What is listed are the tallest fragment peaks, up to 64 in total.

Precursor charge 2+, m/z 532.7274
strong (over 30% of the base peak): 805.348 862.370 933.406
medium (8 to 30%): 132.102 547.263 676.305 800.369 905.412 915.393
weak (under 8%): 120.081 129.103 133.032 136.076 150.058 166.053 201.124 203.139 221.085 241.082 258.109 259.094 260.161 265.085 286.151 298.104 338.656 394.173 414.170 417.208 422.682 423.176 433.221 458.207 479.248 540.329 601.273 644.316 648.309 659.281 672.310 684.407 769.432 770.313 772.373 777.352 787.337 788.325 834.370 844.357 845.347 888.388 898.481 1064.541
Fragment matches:
150.058,y1
265.085,y2
286.151,b2
601.273,b4
644.316,a5
672.310,b5
772.373,a6
800.369,b6
915.393,b7
ID: REWEAQDM, fairly high, 90%
Modified residues: none
Elemental formula: C44H65N13O16S
Mass error: +0.9 ppm
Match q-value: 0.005
Protein: T-cell leukemia translocation-altered gene protein (TCTA, P57738)
Location: 27-34
Taxon: Homo sapiens
Measured neutral mass: 1063.440 Da
Looks chimeric with: REFNEEGAL (2+), giving y1 132.102, y2 203.139, y3 260.161, b3 433.221, b4 547.263, b5 676.305, b6 805.348, b7 862.370, b8 933.406

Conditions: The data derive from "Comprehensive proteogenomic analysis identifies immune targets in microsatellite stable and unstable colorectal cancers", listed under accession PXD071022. Biological source: Homo sapiens. Take into account that no protease digestion was applied to these peptides. The peptides were measured on Orbitrap Ascend.